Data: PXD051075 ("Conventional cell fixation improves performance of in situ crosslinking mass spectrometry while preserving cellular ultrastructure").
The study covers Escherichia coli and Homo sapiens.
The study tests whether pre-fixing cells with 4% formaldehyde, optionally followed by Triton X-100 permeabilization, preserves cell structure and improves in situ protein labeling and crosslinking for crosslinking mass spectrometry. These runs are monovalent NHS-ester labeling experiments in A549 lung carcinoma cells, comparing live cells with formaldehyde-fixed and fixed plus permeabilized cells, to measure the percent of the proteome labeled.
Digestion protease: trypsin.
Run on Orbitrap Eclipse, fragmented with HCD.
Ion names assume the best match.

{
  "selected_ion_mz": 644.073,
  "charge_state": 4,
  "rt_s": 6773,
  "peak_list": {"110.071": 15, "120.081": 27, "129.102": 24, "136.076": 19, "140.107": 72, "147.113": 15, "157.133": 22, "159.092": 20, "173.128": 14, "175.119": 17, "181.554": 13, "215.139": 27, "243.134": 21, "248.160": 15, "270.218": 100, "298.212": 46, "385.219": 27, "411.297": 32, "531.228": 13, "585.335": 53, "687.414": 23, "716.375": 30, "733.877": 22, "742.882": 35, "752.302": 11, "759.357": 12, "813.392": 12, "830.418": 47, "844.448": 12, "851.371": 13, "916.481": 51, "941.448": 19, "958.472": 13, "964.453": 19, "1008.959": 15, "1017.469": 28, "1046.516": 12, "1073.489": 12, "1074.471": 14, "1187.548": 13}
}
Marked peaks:
147.113,y1+
248.160,y2+
385.219,y3+
585.335,y5+
716.375,y6+
830.418,y7+
958.472,y8+
1017.469,y18++
759.357,y20+++
298.212,b2+
411.297,b3+
742.882,b13++
129.102,y1-H2O+
813.392,y7-NH3+
941.448,y8-NH3+
1008.959,y18-NH3++
1073.489,y19-NH3++
733.877,b13-H2O++
157.133,a1+
270.218,a2+
215.139,int LE-CO
243.134,int LE
110.071,immonium H
Rank 1: K(+56.03)LLEGEESRLESGMQNMSIHTK (85%)
Modified residues: propionylation on K1; Elemental formula: C107H181N31O38S2; Calculated mass: 2572.2625 Da; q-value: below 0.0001; From protein: Keratin, type II cytoskeletal 8 (KRT8, P05787); Protein positions: 393-414; Taxon: Homo sapiens; Measured neutral mass: 2572.263 Da; Residues the ladder does not order: K1-L2, G5-G13, S18-I19